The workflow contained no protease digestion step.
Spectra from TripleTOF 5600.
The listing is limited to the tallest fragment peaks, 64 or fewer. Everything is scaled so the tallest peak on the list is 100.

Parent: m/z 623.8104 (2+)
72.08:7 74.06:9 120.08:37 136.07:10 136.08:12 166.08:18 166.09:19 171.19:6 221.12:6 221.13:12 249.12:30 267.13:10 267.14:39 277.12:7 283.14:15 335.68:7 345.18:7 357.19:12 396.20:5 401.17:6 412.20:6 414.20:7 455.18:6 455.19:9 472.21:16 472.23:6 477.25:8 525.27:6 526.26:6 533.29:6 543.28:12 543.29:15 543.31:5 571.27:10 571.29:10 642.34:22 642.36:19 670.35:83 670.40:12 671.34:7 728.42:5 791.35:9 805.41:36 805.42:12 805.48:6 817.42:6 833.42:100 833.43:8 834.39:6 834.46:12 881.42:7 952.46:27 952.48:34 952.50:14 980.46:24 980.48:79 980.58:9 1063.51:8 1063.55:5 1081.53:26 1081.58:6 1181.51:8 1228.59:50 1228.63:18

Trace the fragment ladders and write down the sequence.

The precursor sits at m/z 623.8104 with charge 2+, so the neutral mass is 1245.606 Da.

With water plus a proton (19.018) as the starting point, the y ladder from the C-terminus reads:
y1 166.08: +147.06 = F
y2 267.14: +101.06 = T
y3 414.20: +147.06 = F
Last y ion to MH+: 832.41 = unidentified residues

b ions read from the N-terminal end; the starting point is a proton (1.007):
b? 357.19: +356.18 = unidentified residues
b? 472.21: +115.02 = D
b? 571.29: +99.08 = V
b? 670.35: +99.06 = V
b? 833.42: +163.07 = Y
b? 980.48: +147.06 = F
b? 1081.53: +101.05 = T
What is left from the last b ion to MH+ less water: 147.07 = F

From these steps alone: [356.18 Da]DVVYFTF.

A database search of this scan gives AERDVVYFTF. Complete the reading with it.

Gap 356.18 -> AER (356.181)
Peptide mass: 1245.603 Da (calculated).

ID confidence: confident, 99%
Interpreted peaks: immonium F (120.08); immonium Y (136.08); y1 (166.08); y2-H2O (249.12); y2 (267.14); b6²⁺ (335.68); b3 (357.19); y3 (414.20); b4-NH3 (455.18); b4 (472.21); a5 (543.29); b5 (571.29); a6 (642.36); b6 (670.35); a7 (805.42); b7 (833.42); a8 (952.48); b8 (980.48); b9-H2O (1063.51); b9 (1081.53)